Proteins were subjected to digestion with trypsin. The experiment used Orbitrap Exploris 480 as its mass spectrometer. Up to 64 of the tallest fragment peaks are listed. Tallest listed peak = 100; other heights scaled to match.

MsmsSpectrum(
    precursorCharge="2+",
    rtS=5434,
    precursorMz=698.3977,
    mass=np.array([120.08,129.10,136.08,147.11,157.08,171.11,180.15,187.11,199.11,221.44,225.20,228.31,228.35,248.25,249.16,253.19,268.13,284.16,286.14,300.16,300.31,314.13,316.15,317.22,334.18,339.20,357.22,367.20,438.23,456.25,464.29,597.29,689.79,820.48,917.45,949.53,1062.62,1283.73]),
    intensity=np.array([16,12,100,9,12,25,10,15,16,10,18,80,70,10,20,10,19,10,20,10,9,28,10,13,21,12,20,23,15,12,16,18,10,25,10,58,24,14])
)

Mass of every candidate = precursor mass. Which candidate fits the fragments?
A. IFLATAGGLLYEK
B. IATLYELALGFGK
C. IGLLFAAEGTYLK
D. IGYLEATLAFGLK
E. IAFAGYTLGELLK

Answer: D
The number of matched b and y ions is 1 for A, 1 for B, 2 for C, 8 for D and 1 for E.

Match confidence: 0.99
Peak annotations: 136.08 immonium Y, 949.53 y9+, 171.11 b2+, 820.48 y8+, 1062.62 y10+, 334.18 b3+, 357.22 internal ATLA, 120.08 immonium F, 464.29 y4+, 317.22 y3+, 129.10 y1-H2O+, 147.11 y1+